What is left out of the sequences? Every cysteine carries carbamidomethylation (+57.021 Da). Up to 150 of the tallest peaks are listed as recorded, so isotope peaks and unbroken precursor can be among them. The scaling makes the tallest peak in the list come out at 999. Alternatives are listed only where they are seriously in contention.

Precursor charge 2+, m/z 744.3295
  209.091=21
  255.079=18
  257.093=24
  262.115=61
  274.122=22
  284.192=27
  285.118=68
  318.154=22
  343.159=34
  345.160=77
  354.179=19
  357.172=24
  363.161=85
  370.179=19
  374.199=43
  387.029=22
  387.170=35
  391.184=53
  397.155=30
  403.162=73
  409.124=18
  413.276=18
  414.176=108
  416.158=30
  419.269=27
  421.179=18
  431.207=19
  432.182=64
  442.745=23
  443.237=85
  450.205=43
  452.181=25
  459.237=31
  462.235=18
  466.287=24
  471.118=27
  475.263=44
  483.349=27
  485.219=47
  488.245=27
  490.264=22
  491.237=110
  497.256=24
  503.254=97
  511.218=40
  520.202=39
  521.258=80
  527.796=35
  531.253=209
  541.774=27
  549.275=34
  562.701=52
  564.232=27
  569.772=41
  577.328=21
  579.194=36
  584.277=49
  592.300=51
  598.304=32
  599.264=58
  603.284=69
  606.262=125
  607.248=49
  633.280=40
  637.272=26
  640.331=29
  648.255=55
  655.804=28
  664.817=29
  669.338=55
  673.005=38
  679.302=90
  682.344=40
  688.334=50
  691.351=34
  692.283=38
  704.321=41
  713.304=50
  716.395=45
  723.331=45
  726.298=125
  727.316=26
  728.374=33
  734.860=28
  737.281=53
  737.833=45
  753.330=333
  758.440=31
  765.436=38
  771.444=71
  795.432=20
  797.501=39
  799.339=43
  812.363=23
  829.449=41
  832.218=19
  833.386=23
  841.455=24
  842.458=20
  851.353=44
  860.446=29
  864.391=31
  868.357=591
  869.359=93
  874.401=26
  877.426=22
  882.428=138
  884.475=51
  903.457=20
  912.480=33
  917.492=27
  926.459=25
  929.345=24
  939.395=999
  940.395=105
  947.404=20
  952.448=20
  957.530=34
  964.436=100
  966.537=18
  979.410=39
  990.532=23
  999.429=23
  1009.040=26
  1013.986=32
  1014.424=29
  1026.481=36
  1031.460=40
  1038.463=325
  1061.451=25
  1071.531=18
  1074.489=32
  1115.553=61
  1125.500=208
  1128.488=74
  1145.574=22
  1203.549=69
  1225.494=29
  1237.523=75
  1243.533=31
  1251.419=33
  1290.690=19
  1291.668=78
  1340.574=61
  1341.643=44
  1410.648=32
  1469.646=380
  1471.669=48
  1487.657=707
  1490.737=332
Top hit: FGGTSVADFDAMNR (prob. 99%)
PTMs: none; Molecular formula: C63H94N18O22S; Theoretical neutral mass: 1486.6511 Da; Order not fixed by the main ion series: A11-R14
Interpreted peaks:
mz,ion
262.115,b3
345.160,b4-18
363.161,b4
432.182,b5-18
450.205,b5
491.237,y4
511.218,y9-17^2
531.253,b6-18
549.275,b6
606.262,y5
633.280,y12-18^2
753.330,y6
864.391,b9-18
868.357,y7
869.359,y7 iso1
939.395,y8
940.395,y8 iso1
979.410,b10-18
1038.463,y9
1125.500,y10
1340.574,y13
1487.657,precursor

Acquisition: Digestion enzyme: trypsin. The instrument was timsTOF Pro.